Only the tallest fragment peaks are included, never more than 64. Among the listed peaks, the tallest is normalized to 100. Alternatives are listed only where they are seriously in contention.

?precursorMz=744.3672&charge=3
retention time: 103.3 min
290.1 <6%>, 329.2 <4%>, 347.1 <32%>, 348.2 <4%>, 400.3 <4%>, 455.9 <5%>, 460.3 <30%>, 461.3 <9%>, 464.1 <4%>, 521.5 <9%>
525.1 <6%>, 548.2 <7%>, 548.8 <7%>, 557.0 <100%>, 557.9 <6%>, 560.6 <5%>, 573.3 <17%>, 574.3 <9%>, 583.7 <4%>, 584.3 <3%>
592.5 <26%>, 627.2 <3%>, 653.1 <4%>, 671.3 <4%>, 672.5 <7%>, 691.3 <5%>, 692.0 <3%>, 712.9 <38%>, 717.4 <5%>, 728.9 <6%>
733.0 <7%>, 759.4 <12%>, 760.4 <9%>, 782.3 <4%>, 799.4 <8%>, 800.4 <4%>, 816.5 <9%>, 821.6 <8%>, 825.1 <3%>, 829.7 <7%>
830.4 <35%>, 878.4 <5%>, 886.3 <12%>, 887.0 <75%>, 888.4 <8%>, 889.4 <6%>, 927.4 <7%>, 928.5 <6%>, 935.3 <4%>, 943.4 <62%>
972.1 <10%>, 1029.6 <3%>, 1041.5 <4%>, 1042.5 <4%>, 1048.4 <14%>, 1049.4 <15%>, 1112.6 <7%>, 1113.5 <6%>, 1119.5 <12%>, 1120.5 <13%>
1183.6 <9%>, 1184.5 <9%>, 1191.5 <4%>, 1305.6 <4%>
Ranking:
1. [+229.1629]-VNNNQQNAAC[+57.0215]EWLLGDR (high)
Modified residues: a TMT 6/10/11-plex tag on the N-terminus and carbamidomethylation on C10; Chemical formula: C90[13C]4H148N29[15N]O31S; Theoretical neutral mass: 2230.0752 Da; Precursor error: +2.0 ppm; Explained intensity: 50%; Backbone bonds with an ion: 12 of 16; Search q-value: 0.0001; Protein match: Ubiquitin-associated domain-containing protein 1 (UBAC1, Q9BSL1); Precursor neutral mass: 2230.080 Da; Residues whose order the peaks leave open: V1-N4, D16-R17
Peak identities:
557.0 → b8++
943.4 → b14++
347.1 → y3+
460.3 → y4+
592.5 → b9++
573.3 → y5+
1048.4 → y8+
759.4 → y6+
1119.5 → y9+
1183.6 → b9+
521.5 → b7++
461.3 → y4+ M+1
574.3 → y5+ M+1
799.4 → b5+
888.4 → y7+
1112.6 → b8+
927.4 → b6+
290.1 → y2+
671.3 → b4+
800.4 → b5+ M+1
1041.5 → b7+

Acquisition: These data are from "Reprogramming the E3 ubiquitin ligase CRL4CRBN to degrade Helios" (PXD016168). organism=Homo sapiens. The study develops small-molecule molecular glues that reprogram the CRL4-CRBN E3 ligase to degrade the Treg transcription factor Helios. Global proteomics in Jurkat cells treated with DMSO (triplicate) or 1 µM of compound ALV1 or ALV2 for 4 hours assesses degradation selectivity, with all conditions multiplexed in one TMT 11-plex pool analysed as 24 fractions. Sample details: run type: fraction series; strain: Jurkat; material: cells; health: T-cell acute lymphoblastic leukemia cell line; time: 4 hours; tmt channels: vehicle (DMSO) x3, ALV1 1 µM, ALV2 1 µM; fraction: 6. Digestion of the proteins employed trypsin. The spectra come from Orbitrap Fusion Lumos, and fragmentation was by CID. The fragment scans are low resolution (about ±0.5 m/z).